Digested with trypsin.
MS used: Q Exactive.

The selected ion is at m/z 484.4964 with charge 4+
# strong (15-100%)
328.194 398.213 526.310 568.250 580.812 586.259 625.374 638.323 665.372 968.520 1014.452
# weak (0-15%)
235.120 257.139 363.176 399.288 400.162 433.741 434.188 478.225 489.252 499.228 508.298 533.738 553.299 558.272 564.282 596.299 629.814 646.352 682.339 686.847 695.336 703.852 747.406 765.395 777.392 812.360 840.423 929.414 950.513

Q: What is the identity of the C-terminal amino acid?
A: K = lysine.

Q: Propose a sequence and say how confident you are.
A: {"FPHFDVSHGSAQVKGHGK": "99%"}

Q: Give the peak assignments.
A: 363.18 b6-18(2+); 398.21 y4; 400.16 internal-HFD; 499.23 internal-HFDV; 526.31 y5; 553.30 y11(2+); 564.28 y16(3+); 625.37 y6; 646.35 y13(2+); 695.34 y14-17(2+); 703.85 y14(2+); 777.39 y15(2+); 812.36 b7-18; 950.51 y10-18; 968.52 y10

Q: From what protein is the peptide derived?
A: Hemoglobin subunit alpha (Hba, P01942), residues 44 to 61; number of other genes with the same peptide: 7.